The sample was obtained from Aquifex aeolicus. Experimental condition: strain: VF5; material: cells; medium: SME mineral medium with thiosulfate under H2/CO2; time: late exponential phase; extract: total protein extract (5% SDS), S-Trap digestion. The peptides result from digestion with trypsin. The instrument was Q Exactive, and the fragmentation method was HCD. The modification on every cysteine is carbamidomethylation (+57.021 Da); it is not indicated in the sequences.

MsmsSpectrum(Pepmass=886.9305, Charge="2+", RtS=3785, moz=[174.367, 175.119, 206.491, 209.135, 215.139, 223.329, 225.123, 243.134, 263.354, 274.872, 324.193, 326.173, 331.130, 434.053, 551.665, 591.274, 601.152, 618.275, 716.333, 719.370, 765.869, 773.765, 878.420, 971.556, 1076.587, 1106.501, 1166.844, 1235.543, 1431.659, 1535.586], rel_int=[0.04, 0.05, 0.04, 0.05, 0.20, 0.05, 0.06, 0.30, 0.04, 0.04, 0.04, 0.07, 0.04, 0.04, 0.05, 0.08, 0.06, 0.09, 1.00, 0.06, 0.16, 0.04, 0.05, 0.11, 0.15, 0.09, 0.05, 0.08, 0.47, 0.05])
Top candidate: EIVPVEEEEKGTEER (very strong)
PTMs: none | Elemental formula: C74H121N19O31 | Matched intensity: 77% | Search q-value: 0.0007 | Species: Aquifex aeolicus | Neutral mass: 1771.846 Da | Residues the ladder does not order: E1-I2, P4-V5, G11-E14
Ion assignments: y1 = 175.119; a2 = 215.139; b2-H2O = 225.123; b2 = 243.134; b3-H2O = 324.193; int PVE = 326.173; y5 = 591.274; y10^2 = 618.275; y12^2 = 716.333; y6 = 719.370; y13^2 = 765.869; prec-NH3^2 = 878.420; y9 = 1106.501; y10 = 1235.543; y12 = 1431.659